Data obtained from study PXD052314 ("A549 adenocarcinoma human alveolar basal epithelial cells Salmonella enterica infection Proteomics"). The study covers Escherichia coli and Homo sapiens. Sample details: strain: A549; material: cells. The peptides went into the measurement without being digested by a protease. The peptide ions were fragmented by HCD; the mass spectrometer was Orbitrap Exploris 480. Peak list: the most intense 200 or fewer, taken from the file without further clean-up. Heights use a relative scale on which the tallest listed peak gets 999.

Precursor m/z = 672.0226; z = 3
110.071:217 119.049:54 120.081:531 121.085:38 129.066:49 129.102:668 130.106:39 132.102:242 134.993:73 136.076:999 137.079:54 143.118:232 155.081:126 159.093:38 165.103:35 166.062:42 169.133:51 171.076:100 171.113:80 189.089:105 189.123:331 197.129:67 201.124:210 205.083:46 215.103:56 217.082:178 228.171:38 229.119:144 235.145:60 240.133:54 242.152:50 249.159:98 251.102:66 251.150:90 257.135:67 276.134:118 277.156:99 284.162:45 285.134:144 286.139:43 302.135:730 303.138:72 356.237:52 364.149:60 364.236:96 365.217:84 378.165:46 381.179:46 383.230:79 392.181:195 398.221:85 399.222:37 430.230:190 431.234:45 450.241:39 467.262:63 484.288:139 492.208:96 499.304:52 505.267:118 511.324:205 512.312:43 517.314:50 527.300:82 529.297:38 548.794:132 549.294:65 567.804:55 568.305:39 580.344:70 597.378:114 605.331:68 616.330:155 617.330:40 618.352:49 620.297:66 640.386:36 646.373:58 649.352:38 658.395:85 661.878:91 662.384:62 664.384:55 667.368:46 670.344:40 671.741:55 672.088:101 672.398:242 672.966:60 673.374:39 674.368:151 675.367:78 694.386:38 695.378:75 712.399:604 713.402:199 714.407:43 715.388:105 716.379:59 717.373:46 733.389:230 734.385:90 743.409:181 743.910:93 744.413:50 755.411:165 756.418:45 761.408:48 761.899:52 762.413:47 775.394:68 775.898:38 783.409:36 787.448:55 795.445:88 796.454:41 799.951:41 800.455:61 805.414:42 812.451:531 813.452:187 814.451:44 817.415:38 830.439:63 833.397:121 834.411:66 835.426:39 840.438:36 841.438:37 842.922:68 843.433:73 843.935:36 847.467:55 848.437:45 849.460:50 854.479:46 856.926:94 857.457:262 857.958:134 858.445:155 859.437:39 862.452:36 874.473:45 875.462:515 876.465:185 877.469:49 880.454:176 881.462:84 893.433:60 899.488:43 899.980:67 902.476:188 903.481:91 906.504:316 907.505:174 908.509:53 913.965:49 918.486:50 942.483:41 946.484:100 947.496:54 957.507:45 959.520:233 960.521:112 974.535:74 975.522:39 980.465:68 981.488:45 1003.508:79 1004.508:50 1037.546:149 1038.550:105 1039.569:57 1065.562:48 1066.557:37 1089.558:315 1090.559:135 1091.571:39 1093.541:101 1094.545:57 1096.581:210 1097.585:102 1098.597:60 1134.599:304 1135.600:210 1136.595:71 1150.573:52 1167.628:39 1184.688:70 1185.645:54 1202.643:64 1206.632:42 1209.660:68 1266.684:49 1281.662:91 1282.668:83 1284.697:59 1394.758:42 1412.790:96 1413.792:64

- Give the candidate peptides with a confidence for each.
  TDFQKIFPMGDRLYIGL - 99%

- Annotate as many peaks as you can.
  132.102 (y1); 189.123 (y2); 906.504 (y8); 1037.546 (y9); 1134.599 (y10); 567.804 (y10 2+); 1281.662 (y11); 1394.758 (y12); 899.488 (y15 2+); 217.082 (b2); 364.149 (b3); 492.208 (b4); 620.297 (b5); 733.389 (b6); 880.454 (b7); 775.394 (b13 2+); 856.926 (b14 2+); 171.113 (y2-H2O); 862.452 (b7-H2O); 189.089 (a2); 517.314 (internal-FQKI); 120.081 (imm. F); 136.076 (imm. Y); 121.085 (imm. F isotope); 137.079 (imm. Y isotope); 568.305 (y10 2+ isotope); 734.385 (b6 isotope); 775.898 (b13 2+ isotope); 881.462 (b7 isotope); 907.505 (y8 isotope); 908.509 (y8 2nd isotope); 1038.550 (y9 isotope); 1135.600 (y10 isotope); 1136.595 (y10 2nd isotope); 1282.668 (y11 isotope)
Likely also present: KNLQLDYVDLYLIHFPVSVKPGE (4+, m/z 672.62): 205.083 (y2); 302.135 (y3); 430.230 (y4); 484.288 (b4); 529.297 (y5); 616.330 (y6); 712.399 (b6); 812.451 (y8); 875.462 (b7); 959.520 (y9); 974.535 (b8); 1089.558 (b9); 1096.581 (y10); 1202.643 (b10); 1209.660 (y11)